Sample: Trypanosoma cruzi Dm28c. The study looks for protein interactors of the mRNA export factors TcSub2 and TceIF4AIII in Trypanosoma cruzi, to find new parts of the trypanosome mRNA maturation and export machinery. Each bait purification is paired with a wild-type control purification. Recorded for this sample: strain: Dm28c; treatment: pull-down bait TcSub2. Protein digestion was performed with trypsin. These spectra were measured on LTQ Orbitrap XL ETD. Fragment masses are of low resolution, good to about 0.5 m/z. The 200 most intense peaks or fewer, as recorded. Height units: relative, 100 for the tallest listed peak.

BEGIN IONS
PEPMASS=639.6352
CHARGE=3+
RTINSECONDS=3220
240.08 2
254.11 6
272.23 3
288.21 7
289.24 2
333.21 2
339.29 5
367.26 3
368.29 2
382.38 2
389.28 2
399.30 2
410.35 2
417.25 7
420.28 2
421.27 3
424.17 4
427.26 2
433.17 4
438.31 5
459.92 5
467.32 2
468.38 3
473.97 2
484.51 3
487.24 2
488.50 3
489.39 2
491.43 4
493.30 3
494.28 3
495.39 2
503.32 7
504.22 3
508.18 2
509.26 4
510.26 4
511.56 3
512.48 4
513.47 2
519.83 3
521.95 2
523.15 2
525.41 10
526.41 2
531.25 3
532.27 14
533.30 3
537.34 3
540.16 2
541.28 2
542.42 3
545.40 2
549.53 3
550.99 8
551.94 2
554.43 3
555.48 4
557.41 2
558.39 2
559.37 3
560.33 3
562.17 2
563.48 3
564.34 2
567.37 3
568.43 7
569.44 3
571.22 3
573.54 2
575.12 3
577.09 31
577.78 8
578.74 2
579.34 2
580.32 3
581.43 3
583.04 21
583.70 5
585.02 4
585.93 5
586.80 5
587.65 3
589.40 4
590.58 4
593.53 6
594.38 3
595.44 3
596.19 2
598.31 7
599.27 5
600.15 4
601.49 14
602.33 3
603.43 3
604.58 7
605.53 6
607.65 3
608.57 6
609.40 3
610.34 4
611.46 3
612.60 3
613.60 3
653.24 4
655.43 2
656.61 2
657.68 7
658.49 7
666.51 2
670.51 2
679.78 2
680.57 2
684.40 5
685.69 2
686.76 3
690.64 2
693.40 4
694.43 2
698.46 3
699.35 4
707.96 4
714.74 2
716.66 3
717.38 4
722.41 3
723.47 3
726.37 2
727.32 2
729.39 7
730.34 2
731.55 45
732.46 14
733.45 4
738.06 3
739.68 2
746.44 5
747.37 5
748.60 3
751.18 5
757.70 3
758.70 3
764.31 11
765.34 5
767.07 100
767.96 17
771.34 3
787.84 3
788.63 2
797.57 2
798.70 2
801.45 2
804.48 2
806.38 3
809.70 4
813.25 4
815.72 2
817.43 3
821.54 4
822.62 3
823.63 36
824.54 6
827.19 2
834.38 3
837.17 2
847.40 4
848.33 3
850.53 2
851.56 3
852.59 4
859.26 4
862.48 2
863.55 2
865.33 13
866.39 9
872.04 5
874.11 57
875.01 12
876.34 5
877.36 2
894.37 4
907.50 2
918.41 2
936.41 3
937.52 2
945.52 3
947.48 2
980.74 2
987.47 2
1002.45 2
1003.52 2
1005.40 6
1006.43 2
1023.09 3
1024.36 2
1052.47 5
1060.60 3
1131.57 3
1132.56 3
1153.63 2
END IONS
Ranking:
1. EKQVMMFSATMTDELR, probability 0.99
Mods: none
Elemental formula: C80H133N21O27S3
Explained intensity: 11%
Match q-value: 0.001
Source protein: RNA helicase (TCDM_04204, V5B1V6)
Location: 217-232
Ions assigned: b10 2+ = 577.09; y4 = 532.27; y7 = 865.33; y6 = 764.31; y7 M+1 = 866.39; y2 = 288.21; y3 = 417.25; y6 M+1 = 765.34; b9 = 1052.47; y4 M+1 = 533.30; y8 = 936.41; y8 M+1 = 937.52